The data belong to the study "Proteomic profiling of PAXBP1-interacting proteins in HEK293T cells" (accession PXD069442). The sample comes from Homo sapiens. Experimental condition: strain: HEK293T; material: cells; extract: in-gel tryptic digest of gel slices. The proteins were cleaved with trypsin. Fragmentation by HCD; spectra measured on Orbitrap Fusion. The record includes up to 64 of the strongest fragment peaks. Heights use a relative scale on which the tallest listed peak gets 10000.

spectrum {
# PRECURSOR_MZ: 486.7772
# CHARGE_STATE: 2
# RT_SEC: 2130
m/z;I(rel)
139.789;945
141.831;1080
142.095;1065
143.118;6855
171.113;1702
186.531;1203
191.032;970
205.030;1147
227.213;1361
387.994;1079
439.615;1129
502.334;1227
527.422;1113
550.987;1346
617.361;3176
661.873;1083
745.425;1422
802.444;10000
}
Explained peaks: 143.118 [a2]; 171.113 [b2]; 502.334 [y4]; 617.361 [y5]; 745.425 [y6]; 802.444 [y7]
Leading candidate: AVGQDTLLR
P(correct): 0.99
Modifications: none; Calculated mass: 971.5400 Da; Error: -0.2 ppm; Backbone bonds with an ion: 4 of 8; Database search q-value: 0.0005; Organism: Homo sapiens; Neutral mass: 971.540 Da